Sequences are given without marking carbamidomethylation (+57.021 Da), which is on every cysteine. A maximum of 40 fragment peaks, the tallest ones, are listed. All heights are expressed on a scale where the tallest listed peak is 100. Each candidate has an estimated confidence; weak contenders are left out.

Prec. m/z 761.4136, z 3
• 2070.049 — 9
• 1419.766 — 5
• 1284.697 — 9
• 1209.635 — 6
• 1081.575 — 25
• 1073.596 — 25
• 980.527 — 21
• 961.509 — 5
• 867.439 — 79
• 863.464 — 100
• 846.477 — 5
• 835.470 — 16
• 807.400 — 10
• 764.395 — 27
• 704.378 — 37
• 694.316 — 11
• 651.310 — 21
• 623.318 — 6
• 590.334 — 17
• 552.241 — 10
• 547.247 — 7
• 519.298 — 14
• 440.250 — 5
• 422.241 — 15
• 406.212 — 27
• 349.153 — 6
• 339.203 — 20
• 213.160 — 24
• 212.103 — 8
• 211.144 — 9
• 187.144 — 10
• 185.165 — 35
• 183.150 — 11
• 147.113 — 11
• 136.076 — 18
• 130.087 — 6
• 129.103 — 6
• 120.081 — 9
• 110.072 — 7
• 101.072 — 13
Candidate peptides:
#1 IVVEEHGVPLQTLYNALCVK (0.99)
Formula: C103H168N26O30S
Theoretical neutral mass: 2281.2140 Da
Cleavages seen: 12 of 19
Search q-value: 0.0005
From protein: Uncharacterized protein (Tb10.389.0720, Q388W4)
Position in protein: 336-355
Species: Trypanosoma brucei
Neutral mass: 2281.219 Da
Peak annotations:
mz,ion
101.072,immonium Q
110.072,immonium H
129.103,y1-H2O
130.087,y1-NH3
136.076,immonium Y
147.113,y1
183.150,int. PL-CO
185.165,a2
211.144,int. PL
213.160,b2
339.203,int. PLQ
349.153,int. YNA
406.212,y3
440.250,int. PLQT
519.298,y4
590.334,y5
704.378,y6
764.395,b7
835.470,a8
863.464,b8
867.439,y7
980.527,y8
1073.596,b10
1081.575,y9
1209.635,y10
1284.697,b12-H2O
1419.766,y12

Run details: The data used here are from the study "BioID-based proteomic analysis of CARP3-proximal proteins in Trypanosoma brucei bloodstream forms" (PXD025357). Sample organism: Trypanosoma brucei. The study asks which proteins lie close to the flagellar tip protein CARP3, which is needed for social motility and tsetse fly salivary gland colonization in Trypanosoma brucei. Sample details: material: cells; time: bloodstream form. Protease used: trypsin. Recorded on Q Exactive. Fragment peaks have been charge-reduced to 1+ wherever their charge could be determined.